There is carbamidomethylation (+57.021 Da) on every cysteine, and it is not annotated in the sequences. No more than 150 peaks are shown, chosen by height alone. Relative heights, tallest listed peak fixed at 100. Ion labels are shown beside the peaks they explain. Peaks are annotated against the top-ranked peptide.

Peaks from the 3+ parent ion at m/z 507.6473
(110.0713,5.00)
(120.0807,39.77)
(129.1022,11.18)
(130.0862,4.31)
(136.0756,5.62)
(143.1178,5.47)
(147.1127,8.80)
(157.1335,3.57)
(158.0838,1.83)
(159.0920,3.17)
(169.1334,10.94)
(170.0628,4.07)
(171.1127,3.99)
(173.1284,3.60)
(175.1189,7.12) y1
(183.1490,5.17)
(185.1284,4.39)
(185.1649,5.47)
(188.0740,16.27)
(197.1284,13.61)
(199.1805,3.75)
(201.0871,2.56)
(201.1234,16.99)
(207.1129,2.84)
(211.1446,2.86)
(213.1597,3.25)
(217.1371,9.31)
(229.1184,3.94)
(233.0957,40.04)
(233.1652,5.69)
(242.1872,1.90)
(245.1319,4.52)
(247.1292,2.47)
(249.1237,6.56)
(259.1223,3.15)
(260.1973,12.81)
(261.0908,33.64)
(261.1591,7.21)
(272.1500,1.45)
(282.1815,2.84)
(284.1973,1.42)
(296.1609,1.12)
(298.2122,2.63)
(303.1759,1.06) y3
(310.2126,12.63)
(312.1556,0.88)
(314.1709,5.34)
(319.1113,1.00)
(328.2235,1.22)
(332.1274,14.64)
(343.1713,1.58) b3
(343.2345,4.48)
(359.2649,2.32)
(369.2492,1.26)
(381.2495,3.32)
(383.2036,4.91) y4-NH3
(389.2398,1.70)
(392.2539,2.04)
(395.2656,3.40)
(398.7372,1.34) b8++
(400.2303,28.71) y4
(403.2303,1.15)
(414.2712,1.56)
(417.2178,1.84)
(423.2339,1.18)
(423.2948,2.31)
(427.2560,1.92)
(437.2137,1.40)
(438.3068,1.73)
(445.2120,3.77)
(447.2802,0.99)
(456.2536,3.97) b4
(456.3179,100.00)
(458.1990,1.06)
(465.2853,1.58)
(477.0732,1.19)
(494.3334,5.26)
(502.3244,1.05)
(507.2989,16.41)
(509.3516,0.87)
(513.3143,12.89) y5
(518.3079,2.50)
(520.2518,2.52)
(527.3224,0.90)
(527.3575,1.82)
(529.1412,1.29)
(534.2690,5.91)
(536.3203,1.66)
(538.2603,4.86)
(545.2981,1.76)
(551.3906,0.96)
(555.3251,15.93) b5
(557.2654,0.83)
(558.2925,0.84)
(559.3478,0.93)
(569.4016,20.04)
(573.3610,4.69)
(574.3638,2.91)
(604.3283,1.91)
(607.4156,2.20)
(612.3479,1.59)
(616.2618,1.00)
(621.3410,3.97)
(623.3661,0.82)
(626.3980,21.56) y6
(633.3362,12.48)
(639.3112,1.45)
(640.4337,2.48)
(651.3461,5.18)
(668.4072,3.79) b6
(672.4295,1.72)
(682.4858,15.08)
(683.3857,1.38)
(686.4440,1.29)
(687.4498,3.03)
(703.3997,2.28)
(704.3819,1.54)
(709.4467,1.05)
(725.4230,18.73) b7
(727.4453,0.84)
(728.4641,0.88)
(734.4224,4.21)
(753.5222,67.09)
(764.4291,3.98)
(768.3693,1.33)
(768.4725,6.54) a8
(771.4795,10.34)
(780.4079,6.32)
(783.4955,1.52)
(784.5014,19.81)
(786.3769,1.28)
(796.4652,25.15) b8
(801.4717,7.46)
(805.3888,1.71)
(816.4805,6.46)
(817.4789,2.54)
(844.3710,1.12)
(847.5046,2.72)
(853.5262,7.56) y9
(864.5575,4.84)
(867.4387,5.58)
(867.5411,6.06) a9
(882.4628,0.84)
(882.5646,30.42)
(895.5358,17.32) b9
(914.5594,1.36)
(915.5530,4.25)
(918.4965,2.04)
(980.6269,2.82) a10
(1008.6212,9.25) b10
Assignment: RADLVIGAVLIPGAR (0.99)
Modified residues: none
Precursor error: +0.1 ppm
Share of listed intensity explained: 19%
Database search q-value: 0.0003
Order not fixed by the main ion series: R1-D3, G13-A14
Further peaks fit a co-eluting peptide: MEALIPVLK (2+), giving y1 147.11, y2 260.20, b2 261.09, b3 332.13, y3 359.26, b4 445.21, y4 456.32, b5 558.29, y5 569.40, y6 682.49, y7 753.52, y8 882.56

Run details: The enzyme used for digestion was trypsin. Recorded on Orbitrap Exploris 480.